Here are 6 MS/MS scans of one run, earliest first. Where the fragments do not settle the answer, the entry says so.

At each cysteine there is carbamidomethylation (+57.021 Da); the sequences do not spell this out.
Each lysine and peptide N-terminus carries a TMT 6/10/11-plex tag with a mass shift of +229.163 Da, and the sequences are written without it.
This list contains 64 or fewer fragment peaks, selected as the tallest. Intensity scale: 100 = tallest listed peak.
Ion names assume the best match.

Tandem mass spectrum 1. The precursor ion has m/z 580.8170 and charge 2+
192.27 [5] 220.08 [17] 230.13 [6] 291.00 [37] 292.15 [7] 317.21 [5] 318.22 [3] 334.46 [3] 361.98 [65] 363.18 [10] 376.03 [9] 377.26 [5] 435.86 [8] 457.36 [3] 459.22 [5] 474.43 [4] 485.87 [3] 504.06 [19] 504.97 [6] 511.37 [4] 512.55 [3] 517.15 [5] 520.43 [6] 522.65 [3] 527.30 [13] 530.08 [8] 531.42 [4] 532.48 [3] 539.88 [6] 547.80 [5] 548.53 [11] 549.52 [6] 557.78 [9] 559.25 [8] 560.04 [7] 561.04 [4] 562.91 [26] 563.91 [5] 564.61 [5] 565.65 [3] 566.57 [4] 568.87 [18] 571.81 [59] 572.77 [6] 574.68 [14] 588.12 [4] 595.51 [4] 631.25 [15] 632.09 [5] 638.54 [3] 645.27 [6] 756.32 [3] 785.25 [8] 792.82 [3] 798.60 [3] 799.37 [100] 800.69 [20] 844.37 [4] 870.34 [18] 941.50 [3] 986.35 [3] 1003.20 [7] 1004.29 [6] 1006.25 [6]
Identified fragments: none
Sequences that fit: unidentified
Measured neutral mass: 1159.619 Da

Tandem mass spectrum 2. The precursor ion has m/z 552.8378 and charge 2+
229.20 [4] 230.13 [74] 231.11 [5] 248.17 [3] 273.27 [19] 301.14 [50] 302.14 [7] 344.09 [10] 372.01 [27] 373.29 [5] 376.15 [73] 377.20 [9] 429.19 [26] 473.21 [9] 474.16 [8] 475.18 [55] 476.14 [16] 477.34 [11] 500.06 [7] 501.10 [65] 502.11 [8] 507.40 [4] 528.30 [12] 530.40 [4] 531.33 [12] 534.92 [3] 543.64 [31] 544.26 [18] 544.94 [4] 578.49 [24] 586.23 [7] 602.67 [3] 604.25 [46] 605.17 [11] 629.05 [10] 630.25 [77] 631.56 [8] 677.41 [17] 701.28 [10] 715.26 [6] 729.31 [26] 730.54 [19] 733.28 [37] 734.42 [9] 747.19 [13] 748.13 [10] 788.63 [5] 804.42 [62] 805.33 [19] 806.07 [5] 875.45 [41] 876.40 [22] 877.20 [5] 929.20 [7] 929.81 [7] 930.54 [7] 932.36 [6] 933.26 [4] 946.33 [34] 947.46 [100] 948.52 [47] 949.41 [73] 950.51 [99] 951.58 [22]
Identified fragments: 531.33: y4 | 733.28: y6 | 804.42: y7 | 301.14: b1 | 372.01: b2 | 473.21: b3 | 930.54: b7 | 715.26: y6-18 | 273.27: a1 | 344.09: a2 | 543.64: parent-18(2+) | 734.42: y6 M+1 | 805.33: y7 M+1
Sequences that fit:
  AATTRTVR - 0.70
Measured neutral mass: 1103.661 Da

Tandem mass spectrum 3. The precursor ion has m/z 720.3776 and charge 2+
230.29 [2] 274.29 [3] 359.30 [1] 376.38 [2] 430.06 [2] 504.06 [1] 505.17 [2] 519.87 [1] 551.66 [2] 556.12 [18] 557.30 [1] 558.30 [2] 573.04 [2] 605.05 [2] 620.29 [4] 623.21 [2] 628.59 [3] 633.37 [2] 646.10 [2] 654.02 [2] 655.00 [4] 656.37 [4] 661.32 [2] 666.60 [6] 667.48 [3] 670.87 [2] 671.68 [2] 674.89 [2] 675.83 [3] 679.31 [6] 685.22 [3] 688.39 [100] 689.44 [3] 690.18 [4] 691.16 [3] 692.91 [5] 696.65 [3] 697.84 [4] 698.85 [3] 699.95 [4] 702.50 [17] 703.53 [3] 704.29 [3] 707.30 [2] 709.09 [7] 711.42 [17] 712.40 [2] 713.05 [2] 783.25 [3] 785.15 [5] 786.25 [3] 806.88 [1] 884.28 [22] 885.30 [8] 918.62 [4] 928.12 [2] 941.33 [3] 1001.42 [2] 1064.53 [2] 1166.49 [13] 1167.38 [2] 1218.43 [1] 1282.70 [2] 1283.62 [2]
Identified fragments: none
Sequences that fit: unassigned
Measured neutral mass: 1438.741 Da

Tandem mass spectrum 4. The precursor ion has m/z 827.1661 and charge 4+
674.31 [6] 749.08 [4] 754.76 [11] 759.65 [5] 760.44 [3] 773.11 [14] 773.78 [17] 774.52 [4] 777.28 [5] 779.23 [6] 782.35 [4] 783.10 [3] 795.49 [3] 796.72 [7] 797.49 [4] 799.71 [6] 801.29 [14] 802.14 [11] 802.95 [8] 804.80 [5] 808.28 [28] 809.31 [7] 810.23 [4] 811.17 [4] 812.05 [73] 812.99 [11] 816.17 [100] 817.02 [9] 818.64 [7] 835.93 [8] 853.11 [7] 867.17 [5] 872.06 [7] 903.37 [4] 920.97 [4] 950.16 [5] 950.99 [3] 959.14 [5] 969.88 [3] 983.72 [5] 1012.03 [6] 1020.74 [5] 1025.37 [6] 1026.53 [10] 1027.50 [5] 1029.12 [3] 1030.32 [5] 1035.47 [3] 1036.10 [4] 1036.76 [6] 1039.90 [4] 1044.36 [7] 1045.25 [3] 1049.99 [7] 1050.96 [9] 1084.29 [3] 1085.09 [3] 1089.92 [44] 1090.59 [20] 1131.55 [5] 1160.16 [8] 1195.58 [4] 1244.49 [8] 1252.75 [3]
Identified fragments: none
Sequences that fit: unidentified
Measured neutral mass: 3304.635 Da

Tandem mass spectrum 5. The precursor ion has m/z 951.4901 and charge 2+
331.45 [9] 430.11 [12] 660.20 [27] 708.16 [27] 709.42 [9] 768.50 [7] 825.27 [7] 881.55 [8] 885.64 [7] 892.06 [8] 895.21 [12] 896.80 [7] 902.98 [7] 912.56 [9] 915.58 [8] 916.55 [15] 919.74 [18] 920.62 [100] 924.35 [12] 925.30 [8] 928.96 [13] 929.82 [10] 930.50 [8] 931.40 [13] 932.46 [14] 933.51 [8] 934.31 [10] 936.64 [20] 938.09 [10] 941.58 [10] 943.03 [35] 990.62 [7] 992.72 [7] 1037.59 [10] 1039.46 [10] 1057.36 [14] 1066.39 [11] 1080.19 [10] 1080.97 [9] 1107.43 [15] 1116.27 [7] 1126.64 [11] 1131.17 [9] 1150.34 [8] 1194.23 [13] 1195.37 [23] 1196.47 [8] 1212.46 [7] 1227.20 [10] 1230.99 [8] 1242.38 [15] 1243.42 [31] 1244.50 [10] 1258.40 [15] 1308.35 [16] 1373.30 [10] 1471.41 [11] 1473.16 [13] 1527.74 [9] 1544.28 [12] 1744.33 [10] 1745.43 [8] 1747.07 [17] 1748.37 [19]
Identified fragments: none
Sequences that fit: no confident match
Measured neutral mass: 1900.966 Da

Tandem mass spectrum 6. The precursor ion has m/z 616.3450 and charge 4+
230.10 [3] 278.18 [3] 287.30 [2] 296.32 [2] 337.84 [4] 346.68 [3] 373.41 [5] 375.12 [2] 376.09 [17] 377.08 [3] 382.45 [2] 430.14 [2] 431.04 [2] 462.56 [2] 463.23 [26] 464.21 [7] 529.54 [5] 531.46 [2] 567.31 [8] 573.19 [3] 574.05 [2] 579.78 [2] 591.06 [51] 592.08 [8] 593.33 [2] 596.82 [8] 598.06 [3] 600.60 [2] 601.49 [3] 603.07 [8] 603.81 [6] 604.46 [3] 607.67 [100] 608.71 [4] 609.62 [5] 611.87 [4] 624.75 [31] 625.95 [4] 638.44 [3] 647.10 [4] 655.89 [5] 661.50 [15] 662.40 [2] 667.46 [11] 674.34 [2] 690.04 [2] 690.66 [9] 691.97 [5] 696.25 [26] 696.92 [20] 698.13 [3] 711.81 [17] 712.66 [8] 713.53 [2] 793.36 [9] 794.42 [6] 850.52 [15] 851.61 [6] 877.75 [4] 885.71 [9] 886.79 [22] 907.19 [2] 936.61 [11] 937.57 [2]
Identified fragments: 376.09: y1 | 463.23: y2 | 591.06: y3 | 711.81: b8(2+) | 793.36: b9(2+) | 850.52: b10(2+) | 885.71: b11(2+) | 936.61: b12(2+) | 573.19: y3-18 | 377.08: y1 M+1 | 464.21: y2 M+1 | 592.08: y3 M+1
Sequences that fit:
  KFVEVMTEYNATQSK - 0.98
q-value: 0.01; Measured neutral mass: 2461.351 Da

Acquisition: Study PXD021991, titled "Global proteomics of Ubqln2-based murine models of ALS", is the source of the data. Species in the dataset: Homo sapiens and Mus musculus. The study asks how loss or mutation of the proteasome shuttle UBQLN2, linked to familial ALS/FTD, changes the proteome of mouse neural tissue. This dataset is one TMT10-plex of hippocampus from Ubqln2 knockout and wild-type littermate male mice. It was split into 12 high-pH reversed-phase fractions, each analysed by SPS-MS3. The sample: material: hippocampus; tmt channels: Ubqln2 knockout and wild type littermates mixed; method: TMT10-plex SPS-MS3, Orbitrap Fusion; fraction: 8. Digest: trypsin. Acquired with CID fragmentation. MS2 resolution: low (0.5 m/z tolerance).